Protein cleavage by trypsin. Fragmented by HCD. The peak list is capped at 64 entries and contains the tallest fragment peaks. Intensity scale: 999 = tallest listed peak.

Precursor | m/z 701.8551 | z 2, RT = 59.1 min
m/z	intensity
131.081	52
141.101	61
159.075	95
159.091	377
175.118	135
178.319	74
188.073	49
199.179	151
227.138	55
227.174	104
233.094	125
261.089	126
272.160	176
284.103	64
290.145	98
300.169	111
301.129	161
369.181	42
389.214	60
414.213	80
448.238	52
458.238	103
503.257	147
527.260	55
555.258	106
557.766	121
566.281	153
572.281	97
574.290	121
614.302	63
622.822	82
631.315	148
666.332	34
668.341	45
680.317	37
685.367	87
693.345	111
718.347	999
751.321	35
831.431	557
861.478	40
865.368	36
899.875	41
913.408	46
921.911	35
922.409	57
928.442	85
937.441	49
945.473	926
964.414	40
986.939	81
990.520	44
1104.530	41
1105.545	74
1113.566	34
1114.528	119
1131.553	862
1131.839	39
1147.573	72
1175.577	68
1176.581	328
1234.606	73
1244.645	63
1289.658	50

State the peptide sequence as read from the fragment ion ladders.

The 2+ precursor at m/z 701.8551 corresponds to a neutral mass of 1401.696 Da.

y-ion ladder, read starting at the C-terminus, from H2O plus a proton (19.018):
y1 175.118: +156.100 = R
y2 290.145: +115.027 = D
y3 389.214: +99.069 = V
y4 503.257: +114.043 = N
y5 631.315: +128.058 = Q
y6 718.347: +87.032 = S
y7 831.431: +113.084 = L/I
y8 945.473: +114.042 = N
y9 1131.553: +186.080 = W
y10 1244.645: +113.092 = L/I
From the final y ion to the full peptide (MH+): 158.06 = possibly A + S, or G + T (order not shown)

Series: b; read from: N-terminus; start: a proton (1.007):
b2 159.075: +158.068 = possibly A + S, or G + T (order not shown)
b3 272.160: +113.085 = L/I
b4 458.238: +186.078 = W
b5 572.281: +114.043 = N
b6 685.367: +113.086 = L/I
b? 1113.566: +428.199 = an unresolved gap
Remaining mass between the last b ion and MH+ - H2O: 271.13 = possibly D + R (order not shown)

Result: [gap 158.068]LWNLSQNVDR, incomplete where a mass is shown. L stands for leucine or isoleucine, which have the same mass.

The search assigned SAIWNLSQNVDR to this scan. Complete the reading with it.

Gap 158.068 -> SA (158.069)
The peptide's calculated mass is 1401.700 Da.

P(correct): 99%
Ion assignments: a2+ = 131.081, b2+ = 159.075, immonium W = 159.091, y1+ = 175.118, b3+ = 272.160, y2+ = 290.145, internal IW = 300.169, internal WN = 301.129, y3+ = 389.214, internal IWN = 414.213, b4+ = 458.238, y4+ = 503.257, b5-NH3+ = 555.258, y9-NH3++ = 557.766, y9++ = 566.281, b5+ = 572.281, y10++ = 622.822, y5+ = 631.315, b6-NH3+ = 668.341, b6+ = 685.367, precursor-NH3++ = 693.345, y6+ = 718.347, y7+ = 831.431, y8-NH3+ = 928.442, y8+ = 945.473, b10+ = 1113.566, y9-NH3+ = 1114.528, y9+ = 1131.553, y10+ = 1244.645